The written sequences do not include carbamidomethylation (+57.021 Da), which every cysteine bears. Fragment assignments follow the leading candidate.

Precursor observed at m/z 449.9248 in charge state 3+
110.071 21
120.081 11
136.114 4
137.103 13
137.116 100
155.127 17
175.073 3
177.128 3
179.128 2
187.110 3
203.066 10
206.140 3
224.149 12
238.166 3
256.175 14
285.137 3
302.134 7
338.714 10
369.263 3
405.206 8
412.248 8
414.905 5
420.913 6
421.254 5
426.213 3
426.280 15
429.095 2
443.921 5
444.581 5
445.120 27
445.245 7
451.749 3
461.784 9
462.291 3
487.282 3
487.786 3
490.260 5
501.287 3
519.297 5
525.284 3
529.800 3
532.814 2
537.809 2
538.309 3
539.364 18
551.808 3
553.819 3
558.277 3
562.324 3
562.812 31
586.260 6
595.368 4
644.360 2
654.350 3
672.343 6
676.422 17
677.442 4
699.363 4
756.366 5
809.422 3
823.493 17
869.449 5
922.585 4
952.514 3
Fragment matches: 155.127 is y(1) +K[+8.0142], 256.175 is y(2) +T, 369.263 is y(3) +L, 426.280 is y(4) +G, 539.364 is y(5) +L, 676.422 is y(6) +H, 338.714 is y(6)++, 823.493 is y(7) +F, 412.248 is y(7)++, 461.784 is y(8)++ +V, 519.297 is y(9)++ +D, 562.812 is y(10)++ +S, 420.913 is y(11)+++ +K[+8.0142], 224.149 is b(2) +SK[+8.0142], 672.343 is b(6), 405.206 is b(7)++ +H, 490.260 is b(9)++ +LG, 137.116 is y(1)-H2O, 238.166 is y(2)-H2O, 206.140 is b(2)-H2O, 443.921 is p-H2O+++, 175.073 is internal SD-CO, 203.066 is internal SD, 285.137 is internal FH, 302.134 is internal SDV, 421.254 is internal HLGL, 110.071 is H immonium, 120.081 is F immonium
Possible peptides:
1) SK[+8.0142]SDVFHLGLTK[+8.0142] (confidence 99%)
Calculated mass: 1346.7529 Da
Share of listed intensity explained: 70%
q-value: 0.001
Protein match: Uridine phosphorylase (udp, P12758)
Taxon: Escherichia coli
Neutral mass: 1346.753 Da

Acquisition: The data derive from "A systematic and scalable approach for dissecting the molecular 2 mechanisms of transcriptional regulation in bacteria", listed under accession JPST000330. Species of origin: Escherichia coli. The study combines massively parallel reporter assays, DNA affinity chromatography with SILAC mass spectrometry, and information-theoretic modelling to dissect bacterial promoters in Escherichia coli. Promoter DNA regions, such as those of dgoR and purT, are used as baits to identify the transcription factors that bind them, with scrambled DNA as a control. Protein digestion was performed with trypsin. Fragmentation was carried out by HCD, with LTQ Orbitrap Elite as the instrument.